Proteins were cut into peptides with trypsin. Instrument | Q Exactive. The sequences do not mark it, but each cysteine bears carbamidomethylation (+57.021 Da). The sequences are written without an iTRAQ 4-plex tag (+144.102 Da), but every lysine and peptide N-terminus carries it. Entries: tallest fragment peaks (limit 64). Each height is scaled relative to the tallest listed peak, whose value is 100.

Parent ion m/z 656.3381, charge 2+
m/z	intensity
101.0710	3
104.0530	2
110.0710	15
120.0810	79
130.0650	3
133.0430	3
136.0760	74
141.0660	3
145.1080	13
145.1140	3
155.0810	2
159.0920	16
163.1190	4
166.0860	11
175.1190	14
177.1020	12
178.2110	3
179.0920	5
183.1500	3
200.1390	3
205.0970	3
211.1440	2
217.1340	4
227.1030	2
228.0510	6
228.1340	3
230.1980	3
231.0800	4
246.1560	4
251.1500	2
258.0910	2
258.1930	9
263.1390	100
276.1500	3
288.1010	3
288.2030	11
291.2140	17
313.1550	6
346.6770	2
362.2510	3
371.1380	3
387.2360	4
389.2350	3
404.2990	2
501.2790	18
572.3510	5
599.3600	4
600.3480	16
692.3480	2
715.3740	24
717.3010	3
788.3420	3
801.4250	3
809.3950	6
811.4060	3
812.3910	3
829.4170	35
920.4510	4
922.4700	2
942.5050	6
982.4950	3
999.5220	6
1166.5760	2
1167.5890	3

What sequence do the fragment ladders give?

Precursor record: m/z 656.3381 | charge 2+ | neutral mass 1310.662 Da.

y series, read from the C-terminus, beginning at water plus a proton (19.018):
y1 166.0860: +147.0682 = F
y2 313.1550: +147.0690 = F
y? 811.4060: +498.2510 = a gap (residues unknown)
Mass difference, last y ion to MH+: 500.26 = a gap (residues unknown)

b series read N-terminus first; origin at a proton (1.007):
b1 258.1930: +257.1857 = L/I with the terminal +144.10
b2 387.2360: +129.0430 = E
b3 501.2790: +114.0430 = N
b4 600.3480: +99.0690 = V
b5 715.3740: +115.0260 = D
b6 829.4170: +114.0430 = N
b7 942.5050: +113.0880 = L/I
b8 999.5220: +57.0170 = G
From the last b ion to the whole peptide (MH+, less water): 294.14 = a mass that would fit F + F

Peptide match IENVDNLGFF; calc. mass 1310.663 Da. The ladders do not distinguish L from I.

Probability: 99%
Fragment ions:
- y1, 166.0860
- y2, 313.1550
- y7, 811.4060
- b1, 258.1930
- b2, 387.2360
- b3, 501.2790
- b4, 600.3480
- b5, 715.3740
- b6, 829.4170
- b7, 942.5050
- b8, 999.5220
- b6-NH3, 812.3910
- b8-NH3, 982.4950
- a1, 230.1980
- a4, 572.3510
- a6, 801.4250
- Imm-F, 120.0810
- cleaved tag, 145.1080